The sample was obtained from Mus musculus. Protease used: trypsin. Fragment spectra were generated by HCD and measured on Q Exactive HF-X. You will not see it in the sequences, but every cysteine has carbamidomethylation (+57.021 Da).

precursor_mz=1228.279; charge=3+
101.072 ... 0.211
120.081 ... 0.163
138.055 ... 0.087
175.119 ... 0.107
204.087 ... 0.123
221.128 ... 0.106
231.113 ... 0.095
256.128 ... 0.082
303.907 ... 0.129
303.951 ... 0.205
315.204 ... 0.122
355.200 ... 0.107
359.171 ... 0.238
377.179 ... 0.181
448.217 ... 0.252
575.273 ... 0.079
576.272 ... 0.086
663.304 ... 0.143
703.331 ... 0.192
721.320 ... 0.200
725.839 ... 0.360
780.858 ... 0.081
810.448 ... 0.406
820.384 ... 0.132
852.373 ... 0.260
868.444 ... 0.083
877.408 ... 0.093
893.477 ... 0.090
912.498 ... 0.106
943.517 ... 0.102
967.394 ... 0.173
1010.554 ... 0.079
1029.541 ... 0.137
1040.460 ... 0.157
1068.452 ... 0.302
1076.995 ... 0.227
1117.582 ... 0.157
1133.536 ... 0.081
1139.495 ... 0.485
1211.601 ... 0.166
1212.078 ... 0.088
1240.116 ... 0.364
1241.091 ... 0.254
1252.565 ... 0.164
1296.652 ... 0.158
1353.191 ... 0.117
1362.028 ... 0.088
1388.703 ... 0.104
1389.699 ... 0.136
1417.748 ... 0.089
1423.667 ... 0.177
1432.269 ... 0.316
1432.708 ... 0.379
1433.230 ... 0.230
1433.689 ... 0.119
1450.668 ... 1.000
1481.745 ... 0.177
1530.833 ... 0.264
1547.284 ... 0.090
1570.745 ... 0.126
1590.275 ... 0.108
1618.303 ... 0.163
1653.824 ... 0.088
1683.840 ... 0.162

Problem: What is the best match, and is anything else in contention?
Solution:
  FTQAGSEVSALLGRIPSAVGYQPTLATDMGTMQER, probability 0.99

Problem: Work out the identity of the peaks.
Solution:
ion	m/z
y13	1450.668
y10	1139.495
y23++	1240.116
y13++	725.839
y9	1068.452
b15	1530.833
y7	852.373
b4	448.217
b3-H2O	359.171
y20++	1076.995
imm Q	101.072
b7	721.320
y6-H2O	703.331
b3	377.179
b29++	1481.745
y8	967.394
y22++	1211.601
y11	1252.565
y31++	1618.303
imm F	120.081
y24++	1296.652
b8	820.384
y25++	1353.191
internal-PSAV	355.200
y1	175.119
a2	221.128
y26++	1388.703
b2-H2O	231.113
b18++	893.477
b14	1417.748
y32++	1653.824
internal-PSA	256.128
y21++	1133.536
y14-H2O++	780.858

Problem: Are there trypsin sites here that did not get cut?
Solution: Missed sites: 1, after R14.

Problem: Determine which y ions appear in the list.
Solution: y1, y7, y8, y9, y10, y11, y13, y20, y21, y22, y23, y24, y25, y26, y31 and y32.

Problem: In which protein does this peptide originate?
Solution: ATP synthase F(1) complex catalytic subunit beta, mitochondrial (Atp5f1b, P56480), residues 311 to 345.

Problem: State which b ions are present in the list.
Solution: b3, b4, b7, b8, b14, b15, b18 and b29.